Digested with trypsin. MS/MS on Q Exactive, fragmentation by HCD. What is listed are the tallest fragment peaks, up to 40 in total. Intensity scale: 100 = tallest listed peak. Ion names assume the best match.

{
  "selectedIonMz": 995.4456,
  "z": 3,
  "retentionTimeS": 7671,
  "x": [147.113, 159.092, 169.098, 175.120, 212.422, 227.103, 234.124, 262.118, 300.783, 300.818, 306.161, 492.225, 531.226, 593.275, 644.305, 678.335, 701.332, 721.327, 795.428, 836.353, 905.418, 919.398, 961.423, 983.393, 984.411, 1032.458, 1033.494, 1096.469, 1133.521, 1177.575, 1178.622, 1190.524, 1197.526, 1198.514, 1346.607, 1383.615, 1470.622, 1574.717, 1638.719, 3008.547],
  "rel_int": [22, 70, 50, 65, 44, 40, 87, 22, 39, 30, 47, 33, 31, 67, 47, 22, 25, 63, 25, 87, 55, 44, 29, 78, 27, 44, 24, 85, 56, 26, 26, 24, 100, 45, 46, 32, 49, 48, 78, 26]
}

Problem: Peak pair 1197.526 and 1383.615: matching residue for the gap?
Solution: The gap comes to 186.089. The residue that fits is tryptophan (W), residue mass 186.079.

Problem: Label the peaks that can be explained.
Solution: {"175.120": "y(1) +R", "306.161": "y(2) +M", "492.225": "y(4) +GE", "593.275": "y(5) +T", "721.327": "y(6) +Q", "836.353": "y(7) +D", "983.393": "y(8) +M[Oxidation]", "1096.469": "y(9) +L", "1197.526": "y(10) +T", "1383.615": "y(11) +W", "1470.622": "y(12) +S", "1638.719": "y(14) +PA", "262.118": "b(2) +NF", "905.418": "b(8)", "1346.607": "b(13)", "919.398": "y(8)-CH4SO", "1133.521": "y(10)-CH4SO", "234.124": "a(2)", "169.098": "int(PA)", "227.103": "int(PE)", "531.226": "int(PSSC[Carbamidomethyl]V)", "644.305": "int(PSSC[Carbamidomethyl]VL)", "159.092": "immonium W"}

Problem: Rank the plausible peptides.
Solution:
1. NFPSSC[Carbamidomethyl]VLGPEGTPASWTLM[Oxidation]DQTGEMR	near certain, 99%

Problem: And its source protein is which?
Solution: Glycine N-acyltransferase (Glyat, Q5PQT3), residues 203 to 229.

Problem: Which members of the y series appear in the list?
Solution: y1, y2, y4, y5, y6, y7, y8, y9, y10, y11, y12 and y14.